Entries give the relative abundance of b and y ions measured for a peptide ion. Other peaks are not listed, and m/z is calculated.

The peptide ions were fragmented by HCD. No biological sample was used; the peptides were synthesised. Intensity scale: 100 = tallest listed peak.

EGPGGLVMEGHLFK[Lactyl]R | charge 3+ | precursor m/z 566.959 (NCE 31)
175.12	21	y1
187.07	7	b2
284.12	4	b3
318.20	1	y4²⁺
375.24	13	y2
386.73	5	y5²⁺
415.24	11	y6²⁺
479.76	12	y7²⁺
511.25	100	b6
545.28	33	y8²⁺
589.29	1	b12²⁺
594.81	28	y9²⁺
610.32	2	b7
651.36	18	y10²⁺
679.87	30	y11²⁺
708.38	33	y12²⁺
756.90	6	y13²⁺
772.45	8	y5
829.47	21	y6
958.51	14	y7
1089.55	10	y8
1188.62	3	y9

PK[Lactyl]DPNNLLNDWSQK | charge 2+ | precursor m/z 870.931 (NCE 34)
147.11	39	y1
298.18	46	b2
362.20	25	y3
413.20	100	b3
510.26	7	b4
548.28	26	y4
624.30	7	b5
663.31	13	y5
664.83	6	y11²⁺
777.35	27	y6
851.43	11	b7
890.44	24	y7
1003.52	14	y8
1117.56	26	y9
1193.58	11	b10
1231.61	7	y10
1328.66	65	y11
1443.69	22	y12

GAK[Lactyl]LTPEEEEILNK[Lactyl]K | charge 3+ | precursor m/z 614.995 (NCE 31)
129.07	4	b2
147.11	19	y1
272.16	4	b5²⁺
287.68	4	y4²⁺
320.69	1	b6²⁺
329.18	25	b3
344.22	4	y5²⁺
347.23	100	y2
385.21	4	b7²⁺
442.27	7	b4
449.73	2	b8²⁺
461.27	30	y3
543.31	24	b5
574.36	38	y4
635.31	1	b11²⁺
650.84	3	y10²⁺
687.44	10	y5
769.41	5	b7
816.48	12	y6
893.48	1	y14²⁺
898.45	4	b8
945.53	6	y7
1027.49	1	b9
1074.57	5	y8
1156.54	6	b10
1203.61	2	y9
1401.71	1	y11

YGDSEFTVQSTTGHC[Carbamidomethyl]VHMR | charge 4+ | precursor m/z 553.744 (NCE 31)
175.12	29	y1
221.09	17	b2
280.46	1	y6³⁺
299.47	1	y7³⁺
306.16	18	y2
333.15	2	y8³⁺
336.12	15	b3
351.66	4	y5²⁺
366.84	2	y9³⁺
395.85	2	y10³⁺
420.19	21	y6²⁺
423.15	6	b4
438.53	1	y11³⁺
443.22	27	y3
448.70	24	y7²⁺
471.56	1	y12³⁺
499.23	29	y8²⁺
542.29	15	y4
549.75	34	y9²⁺
552.19	20	b5
593.27	100	y10²⁺
626.29	4	y16³⁺
657.30	44	y11²⁺
699.26	18	b6
702.32	45	y5
706.83	25	y12²⁺
757.35	13	y13²⁺
800.31	13	b7
830.89	4	y14²⁺
839.38	15	y6
896.40	19	y7
899.38	4	b8
996.44	1	y17²⁺
997.45	11	y8
1027.44	1	b9
1098.49	6	y9
1185.53	7	y10
1313.58	1	y11

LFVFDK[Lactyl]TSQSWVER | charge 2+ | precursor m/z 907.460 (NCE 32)
175.12	17	y1
261.16	100	b2
304.16	13	y2
360.23	24	b3
403.23	13	y3
507.30	2	b4
589.31	10	y4
596.80	1	y9²⁺
613.31	1	b10²⁺
622.32	1	b5
654.31	3	y10²⁺
676.34	17	y5
727.85	1	y11²⁺
804.40	15	y6
822.44	2	b6
891.43	35	y7
923.49	1	b7
992.48	39	y8
1192.60	25	y9
1307.62	26	y10
1454.69	28	y11
1510.76	1	b12
1553.76	5	y12
1700.83	1	y13

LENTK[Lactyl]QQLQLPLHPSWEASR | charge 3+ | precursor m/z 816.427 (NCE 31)
175.12	56	y1
243.13	61	b2
262.15	4	y2
333.19	17	y3
357.18	36	b3
416.70	6	y7²⁺
458.22	25	b4
485.23	22	y8²⁺
541.77	1	y9²⁺
590.30	56	y10²⁺
646.84	25	y11²⁺
658.34	16	b5
710.87	4	y12²⁺
767.41	31	y13²⁺
786.40	18	b6
831.44	8	y14²⁺
832.39	100	y7
895.47	27	y15²⁺
900.49	7	b15²⁺
914.46	2	b7
969.45	23	y8
995.53	16	y16²⁺
1027.54	4	b8
1046.05	10	y17²⁺
1082.54	11	y9
1093.57	1	b18²⁺
1103.07	2	y18²⁺
1155.60	5	b9
1167.60	1	y19²⁺
1179.59	59	y10
1292.67	19	y11
1365.74	1	b11
1420.73	8	y12
1533.82	3	y13
1661.88	3	y14

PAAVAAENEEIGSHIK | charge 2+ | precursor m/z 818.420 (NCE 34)
147.11	10	y1
169.10	42	b2
240.13	100	b3
260.20	7	y2
339.20	35	b4
397.26	14	y3
410.24	15	b5
481.28	8	b6
484.29	4	y4
541.31	22	y5
613.80	4	y11²⁺
649.32	6	y12²⁺
654.39	10	y6
783.44	4	y7
912.48	7	y8
1026.52	22	y9
1155.56	29	y10
1226.60	46	y11
1297.64	68	y12
1396.71	14	y13
1467.74	9	y14
1538.78	8	y15

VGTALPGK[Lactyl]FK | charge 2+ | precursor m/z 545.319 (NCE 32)
147.11	14	y1
157.10	13	b2
258.14	15	b3
294.18	9	y2
324.69	4	y5²⁺
329.18	11	b4
381.23	4	y6²⁺
442.27	2	b5
494.30	2	y3
551.32	7	y4
648.37	100	y5
761.46	20	y6
832.49	6	y7
933.54	5	y8
943.52	1	b9
990.56	16	y9

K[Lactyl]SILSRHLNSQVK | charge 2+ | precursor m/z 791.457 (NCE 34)
147.11	64	y1
288.16	51	b2
374.24	100	y3
401.24	89	b3
461.27	4	y4
514.32	32	b4
534.80	10	y9²⁺
601.36	7	b5
825.46	15	y7
1068.59	92	y9
1181.67	26	y10

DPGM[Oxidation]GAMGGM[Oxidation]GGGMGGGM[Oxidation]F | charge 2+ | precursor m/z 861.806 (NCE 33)
166.09	37	y1
213.09	46	b2
270.11	40	b3
313.12	25	y2
370.14	9	y3
417.14	15	b4
427.16	7	y4
474.17	4	b5
484.19	19	y5
545.20	30	b6
615.23	8	y6
672.25	7	y7
676.24	49	b7
733.26	15	b8
786.29	11	y9
790.29	30	b9
937.32	22	b10
994.34	8	b11
1051.36	18	b12
1108.39	100	b13
1239.43	13	b14
1410.49	19	b17

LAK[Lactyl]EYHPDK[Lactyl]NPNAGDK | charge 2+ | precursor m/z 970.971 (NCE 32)
147.11	17	y1
262.14	20	y2
319.16	7	y3
385.24	50	b3
390.20	26	y4
504.24	6	y5
514.29	21	b4
564.27	6	y10²⁺
601.29	63	y6
613.81	5	b9²⁺
670.83	1	b10²⁺
677.35	11	b5
714.33	2	y12²⁺
715.34	4	y7
814.41	64	b6
897.92	5	b15²⁺
914.43	8	y15²⁺
915.45	11	y8
1026.49	21	b8
1127.53	100	y10
1226.61	6	b9
1264.59	24	y11
1340.65	29	b10
1427.66	10	y12
1437.70	7	b11
1551.74	1	b12
1622.78	9	b13

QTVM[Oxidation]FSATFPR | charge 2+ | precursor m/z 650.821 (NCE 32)
175.12	100	y1
230.11	21	b2
272.17	27	y2
329.18	13	b3
413.22	3	y7²⁺
419.24	11	y3
476.22	4	b4
486.73	1	y8²⁺
520.29	12	y4
536.27	7	y9²⁺
586.79	2	y10²⁺
591.32	24	y5
623.29	5	b5
678.36	44	y6
825.43	65	y7
882.40	1	b8
972.46	25	y8
1071.53	10	y9

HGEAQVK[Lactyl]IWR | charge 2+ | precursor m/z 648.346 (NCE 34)
175.12	12	y1
195.09	40	b2
324.13	15	b3
361.20	7	y2
395.17	7	b4
411.71	1	b7²⁺
474.28	5	y3
523.23	6	b5
622.29	5	b6
674.40	12	y4
773.47	14	y5
822.41	7	b7
901.53	15	y6
935.49	6	b8
972.56	35	y7
1101.61	35	y8
1121.57	2	b9
1158.63	100	y9

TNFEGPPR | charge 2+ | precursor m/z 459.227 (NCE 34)
175.12	100	y1
216.10	40	b2
272.17	5	y2
278.15	1	y5²⁺
363.17	4	b3
369.22	12	y3
426.25	93	y4
555.29	35	y5
702.36	55	y6
816.40	6	y7